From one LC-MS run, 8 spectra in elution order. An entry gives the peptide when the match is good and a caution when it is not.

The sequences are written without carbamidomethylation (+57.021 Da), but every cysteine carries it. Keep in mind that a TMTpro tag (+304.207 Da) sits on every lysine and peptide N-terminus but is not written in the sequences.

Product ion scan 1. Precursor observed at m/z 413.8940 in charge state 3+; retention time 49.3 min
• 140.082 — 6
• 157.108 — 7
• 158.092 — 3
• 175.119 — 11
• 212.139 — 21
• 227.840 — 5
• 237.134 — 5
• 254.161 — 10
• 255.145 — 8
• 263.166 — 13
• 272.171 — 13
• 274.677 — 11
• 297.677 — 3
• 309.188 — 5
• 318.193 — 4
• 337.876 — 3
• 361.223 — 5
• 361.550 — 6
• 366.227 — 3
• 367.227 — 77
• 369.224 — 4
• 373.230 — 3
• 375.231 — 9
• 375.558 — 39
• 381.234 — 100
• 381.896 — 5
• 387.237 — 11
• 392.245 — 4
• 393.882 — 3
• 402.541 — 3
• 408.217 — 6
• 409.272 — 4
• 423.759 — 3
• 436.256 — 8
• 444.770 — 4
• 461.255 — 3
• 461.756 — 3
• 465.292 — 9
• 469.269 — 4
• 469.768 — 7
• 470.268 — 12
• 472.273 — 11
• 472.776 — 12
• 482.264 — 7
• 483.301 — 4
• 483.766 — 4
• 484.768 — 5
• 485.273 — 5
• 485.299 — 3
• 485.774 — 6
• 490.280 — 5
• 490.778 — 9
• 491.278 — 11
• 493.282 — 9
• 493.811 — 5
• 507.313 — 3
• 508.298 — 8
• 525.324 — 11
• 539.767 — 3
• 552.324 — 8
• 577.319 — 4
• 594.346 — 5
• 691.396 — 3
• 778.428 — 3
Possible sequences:
  SRS[+79.9663]PRPR, probability 75%
  another sequence or form, probability 25%
Fragment matches: 157.108 (y1-18) | 158.092 (y1-17) | 175.119 (y1) | 254.161 (y2-18) | 255.145 (y2-17) | 263.166 (y4^2) | 272.171 (y2) | 274.677 (b2^2) | 297.677 (y5-98^2) | 309.188 (b3-98^2) | 381.234 (parent-98^3) | 392.245 (b1) | 408.217 (parent-17^3) | 507.313 (y4-18) | 508.298 (y4-17) | 525.324 (y4) | 594.346 (y5-98)

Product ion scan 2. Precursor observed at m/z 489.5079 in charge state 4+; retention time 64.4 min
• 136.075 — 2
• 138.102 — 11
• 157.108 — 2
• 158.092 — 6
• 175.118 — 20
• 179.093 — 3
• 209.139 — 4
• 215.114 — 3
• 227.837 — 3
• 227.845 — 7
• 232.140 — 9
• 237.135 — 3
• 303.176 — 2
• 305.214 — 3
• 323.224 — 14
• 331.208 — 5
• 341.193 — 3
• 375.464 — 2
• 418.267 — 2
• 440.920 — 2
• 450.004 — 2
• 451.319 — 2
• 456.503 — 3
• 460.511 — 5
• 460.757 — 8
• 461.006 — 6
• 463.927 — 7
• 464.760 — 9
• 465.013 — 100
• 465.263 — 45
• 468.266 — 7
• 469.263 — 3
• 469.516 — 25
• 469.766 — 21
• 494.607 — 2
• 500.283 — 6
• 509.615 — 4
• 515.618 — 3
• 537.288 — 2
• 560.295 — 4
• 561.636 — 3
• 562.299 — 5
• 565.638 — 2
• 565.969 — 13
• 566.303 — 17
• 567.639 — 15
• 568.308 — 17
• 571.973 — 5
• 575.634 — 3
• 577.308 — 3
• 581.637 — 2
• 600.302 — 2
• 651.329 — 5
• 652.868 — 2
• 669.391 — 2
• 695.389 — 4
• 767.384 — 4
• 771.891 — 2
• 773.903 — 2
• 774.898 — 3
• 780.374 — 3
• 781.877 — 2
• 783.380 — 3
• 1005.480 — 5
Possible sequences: no confident match

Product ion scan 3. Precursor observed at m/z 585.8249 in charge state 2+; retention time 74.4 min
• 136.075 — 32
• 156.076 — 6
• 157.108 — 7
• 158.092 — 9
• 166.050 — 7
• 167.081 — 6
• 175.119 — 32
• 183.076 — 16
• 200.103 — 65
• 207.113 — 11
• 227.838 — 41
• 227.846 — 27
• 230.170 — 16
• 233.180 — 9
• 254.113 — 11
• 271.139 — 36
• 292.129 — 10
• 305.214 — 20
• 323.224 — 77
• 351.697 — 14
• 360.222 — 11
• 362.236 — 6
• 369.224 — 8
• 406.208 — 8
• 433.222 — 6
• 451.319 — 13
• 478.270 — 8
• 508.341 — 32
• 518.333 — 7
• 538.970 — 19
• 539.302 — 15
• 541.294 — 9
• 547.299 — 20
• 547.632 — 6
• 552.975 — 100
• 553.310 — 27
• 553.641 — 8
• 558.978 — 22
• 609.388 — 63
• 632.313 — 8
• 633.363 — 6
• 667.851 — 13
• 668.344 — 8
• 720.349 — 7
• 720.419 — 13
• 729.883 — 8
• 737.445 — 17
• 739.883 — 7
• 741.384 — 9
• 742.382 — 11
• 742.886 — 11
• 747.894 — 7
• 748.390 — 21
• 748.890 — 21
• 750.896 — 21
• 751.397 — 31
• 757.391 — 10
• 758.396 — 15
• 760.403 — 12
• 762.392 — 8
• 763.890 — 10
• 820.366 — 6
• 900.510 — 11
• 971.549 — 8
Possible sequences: not identified

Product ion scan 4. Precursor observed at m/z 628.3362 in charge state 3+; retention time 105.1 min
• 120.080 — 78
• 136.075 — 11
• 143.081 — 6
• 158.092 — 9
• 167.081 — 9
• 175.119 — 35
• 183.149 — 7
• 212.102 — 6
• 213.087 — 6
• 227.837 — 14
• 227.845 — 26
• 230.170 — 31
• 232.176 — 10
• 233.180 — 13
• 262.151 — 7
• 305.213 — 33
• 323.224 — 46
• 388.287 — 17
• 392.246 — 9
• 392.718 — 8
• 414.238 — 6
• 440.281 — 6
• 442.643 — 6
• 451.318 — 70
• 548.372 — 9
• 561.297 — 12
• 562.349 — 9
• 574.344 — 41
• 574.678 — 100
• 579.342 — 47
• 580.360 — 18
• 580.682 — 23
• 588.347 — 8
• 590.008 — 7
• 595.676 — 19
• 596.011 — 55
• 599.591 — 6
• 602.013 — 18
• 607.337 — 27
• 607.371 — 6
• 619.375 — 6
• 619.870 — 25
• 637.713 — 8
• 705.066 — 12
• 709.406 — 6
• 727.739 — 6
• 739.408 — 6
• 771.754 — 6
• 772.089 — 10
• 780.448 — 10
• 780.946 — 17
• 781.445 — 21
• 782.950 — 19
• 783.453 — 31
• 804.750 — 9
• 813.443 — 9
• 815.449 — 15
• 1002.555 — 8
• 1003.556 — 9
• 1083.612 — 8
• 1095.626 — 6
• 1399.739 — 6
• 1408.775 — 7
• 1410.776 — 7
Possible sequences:
  SIS[+79.9663]M[+15.9949]KAPTTSR, probability 65%
  another sequence or form, probability 35%
Fragment matches: 158.092 (y1-17) | 175.119 (y1) | 262.151 (y2) | 305.213 (whole tag) | 392.246 (b1) | 561.297 (y5) | 574.344 (b3-98) | 595.676 (parent-98^3)

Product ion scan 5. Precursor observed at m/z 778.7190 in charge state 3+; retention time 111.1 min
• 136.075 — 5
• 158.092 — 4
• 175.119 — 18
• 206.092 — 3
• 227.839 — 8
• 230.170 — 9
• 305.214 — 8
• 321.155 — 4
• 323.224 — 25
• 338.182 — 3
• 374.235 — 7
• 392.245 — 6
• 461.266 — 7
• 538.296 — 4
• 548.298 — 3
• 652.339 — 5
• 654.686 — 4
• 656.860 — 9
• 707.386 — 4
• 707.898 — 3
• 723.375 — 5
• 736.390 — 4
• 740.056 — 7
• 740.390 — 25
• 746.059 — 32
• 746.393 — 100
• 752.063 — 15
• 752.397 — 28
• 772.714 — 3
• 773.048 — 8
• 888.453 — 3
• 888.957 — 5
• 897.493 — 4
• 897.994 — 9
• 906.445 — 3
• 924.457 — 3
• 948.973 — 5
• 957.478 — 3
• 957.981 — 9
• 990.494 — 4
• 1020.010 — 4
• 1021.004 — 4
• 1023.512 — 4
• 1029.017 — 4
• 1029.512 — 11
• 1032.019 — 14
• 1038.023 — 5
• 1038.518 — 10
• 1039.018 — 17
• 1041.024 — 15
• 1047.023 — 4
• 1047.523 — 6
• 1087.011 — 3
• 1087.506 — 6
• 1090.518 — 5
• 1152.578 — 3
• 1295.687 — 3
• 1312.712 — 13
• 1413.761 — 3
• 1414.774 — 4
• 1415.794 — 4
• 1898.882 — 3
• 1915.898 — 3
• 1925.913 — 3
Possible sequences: unassigned

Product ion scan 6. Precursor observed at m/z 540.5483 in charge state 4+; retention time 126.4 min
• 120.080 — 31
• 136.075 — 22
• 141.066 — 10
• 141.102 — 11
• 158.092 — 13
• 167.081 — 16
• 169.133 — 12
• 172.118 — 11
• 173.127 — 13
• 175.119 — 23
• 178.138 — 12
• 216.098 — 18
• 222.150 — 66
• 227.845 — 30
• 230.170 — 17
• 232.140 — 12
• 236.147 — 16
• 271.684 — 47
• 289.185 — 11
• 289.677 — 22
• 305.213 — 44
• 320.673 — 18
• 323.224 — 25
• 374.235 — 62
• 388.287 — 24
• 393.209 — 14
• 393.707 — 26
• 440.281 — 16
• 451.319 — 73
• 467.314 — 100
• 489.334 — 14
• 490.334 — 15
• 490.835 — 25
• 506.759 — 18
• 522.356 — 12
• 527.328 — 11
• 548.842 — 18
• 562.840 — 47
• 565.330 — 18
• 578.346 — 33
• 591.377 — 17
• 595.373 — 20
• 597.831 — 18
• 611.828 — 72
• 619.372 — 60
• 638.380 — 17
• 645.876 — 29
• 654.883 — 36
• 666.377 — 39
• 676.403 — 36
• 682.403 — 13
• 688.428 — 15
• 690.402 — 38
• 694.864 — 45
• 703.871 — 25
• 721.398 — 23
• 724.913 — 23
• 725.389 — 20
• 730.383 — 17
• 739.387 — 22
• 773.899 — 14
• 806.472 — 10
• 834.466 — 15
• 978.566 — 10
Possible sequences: none found

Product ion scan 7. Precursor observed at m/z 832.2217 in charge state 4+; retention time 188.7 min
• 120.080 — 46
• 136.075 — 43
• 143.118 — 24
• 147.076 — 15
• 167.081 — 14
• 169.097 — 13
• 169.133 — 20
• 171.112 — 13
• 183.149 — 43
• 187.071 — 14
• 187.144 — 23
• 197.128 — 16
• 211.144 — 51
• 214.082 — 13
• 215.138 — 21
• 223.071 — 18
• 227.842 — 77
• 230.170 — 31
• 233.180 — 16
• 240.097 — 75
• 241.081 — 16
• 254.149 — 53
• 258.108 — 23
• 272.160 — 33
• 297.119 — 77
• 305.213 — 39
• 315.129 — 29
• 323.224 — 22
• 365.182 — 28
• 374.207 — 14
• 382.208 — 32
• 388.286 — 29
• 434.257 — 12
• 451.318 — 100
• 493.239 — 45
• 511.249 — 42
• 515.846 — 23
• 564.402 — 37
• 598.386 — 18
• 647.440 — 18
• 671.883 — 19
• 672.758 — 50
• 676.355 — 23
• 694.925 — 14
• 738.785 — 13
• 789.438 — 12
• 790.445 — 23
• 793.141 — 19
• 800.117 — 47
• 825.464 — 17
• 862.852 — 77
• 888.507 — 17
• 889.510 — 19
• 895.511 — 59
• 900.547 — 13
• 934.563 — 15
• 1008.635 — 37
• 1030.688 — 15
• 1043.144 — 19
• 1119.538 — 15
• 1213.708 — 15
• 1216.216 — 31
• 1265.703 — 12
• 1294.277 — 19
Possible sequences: unknown

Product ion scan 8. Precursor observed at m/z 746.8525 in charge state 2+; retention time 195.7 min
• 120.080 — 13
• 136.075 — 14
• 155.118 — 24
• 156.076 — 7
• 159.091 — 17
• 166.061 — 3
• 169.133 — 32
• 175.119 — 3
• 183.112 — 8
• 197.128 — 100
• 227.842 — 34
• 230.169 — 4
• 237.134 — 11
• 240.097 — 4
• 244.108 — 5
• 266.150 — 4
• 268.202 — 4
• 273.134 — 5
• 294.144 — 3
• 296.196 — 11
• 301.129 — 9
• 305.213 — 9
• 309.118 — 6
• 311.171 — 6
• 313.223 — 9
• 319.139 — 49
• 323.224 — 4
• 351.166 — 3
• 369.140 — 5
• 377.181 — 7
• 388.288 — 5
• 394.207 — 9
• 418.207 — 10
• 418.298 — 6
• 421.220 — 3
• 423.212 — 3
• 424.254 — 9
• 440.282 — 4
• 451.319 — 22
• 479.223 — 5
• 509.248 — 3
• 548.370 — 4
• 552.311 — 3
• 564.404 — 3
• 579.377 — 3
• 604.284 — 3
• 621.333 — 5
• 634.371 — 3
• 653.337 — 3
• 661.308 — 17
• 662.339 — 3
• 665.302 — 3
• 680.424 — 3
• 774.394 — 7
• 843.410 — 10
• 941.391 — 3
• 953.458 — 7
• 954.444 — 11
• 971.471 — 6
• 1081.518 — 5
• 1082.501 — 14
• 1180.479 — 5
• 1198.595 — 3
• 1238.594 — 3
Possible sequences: unknown

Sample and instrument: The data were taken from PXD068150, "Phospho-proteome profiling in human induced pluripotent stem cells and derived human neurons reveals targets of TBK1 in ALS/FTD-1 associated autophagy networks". Sample from Homo sapiens. Sample details: method: TMTpro 18-plex, Orbitrap HCD MS2. Enzymatic digestion was performed using trypsin. Ions fragmented via HCD.